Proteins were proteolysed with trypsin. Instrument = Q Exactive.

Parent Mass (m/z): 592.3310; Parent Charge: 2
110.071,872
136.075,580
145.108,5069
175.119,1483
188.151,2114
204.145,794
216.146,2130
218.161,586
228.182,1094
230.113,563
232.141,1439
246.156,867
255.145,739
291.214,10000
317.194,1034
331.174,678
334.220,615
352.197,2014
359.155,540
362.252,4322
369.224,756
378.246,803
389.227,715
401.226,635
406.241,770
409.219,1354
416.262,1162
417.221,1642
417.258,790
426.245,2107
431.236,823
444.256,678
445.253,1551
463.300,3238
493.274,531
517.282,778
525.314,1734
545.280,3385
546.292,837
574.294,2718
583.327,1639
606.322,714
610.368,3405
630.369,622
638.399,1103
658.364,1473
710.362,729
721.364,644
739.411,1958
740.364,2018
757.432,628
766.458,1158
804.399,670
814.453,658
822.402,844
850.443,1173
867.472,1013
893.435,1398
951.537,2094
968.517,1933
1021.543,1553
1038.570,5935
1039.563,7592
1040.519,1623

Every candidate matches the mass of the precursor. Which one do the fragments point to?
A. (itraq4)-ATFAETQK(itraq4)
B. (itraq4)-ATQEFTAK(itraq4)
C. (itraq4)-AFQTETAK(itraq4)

Chosen: B ((itraq4)-ATQEFTAK(itraq4)). Matched b and y fragment ions: 6 for A, 12 for B and 8 for C.

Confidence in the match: 99%
Peak annotations: y1 (291.214); tag ion (145.108); y2 (362.252); y4 (610.368); y3 (463.300); b4 (574.294); b1 (216.146); a1 (188.151); y5 (739.411); y7 (968.517); p-H2O^2 (583.327); b3 (445.253); y6-NH3 (850.443); b2 (317.194); y6 (867.472); a3 (417.258); b6-H2O (804.399); b5 (721.364); int. TQE (359.155)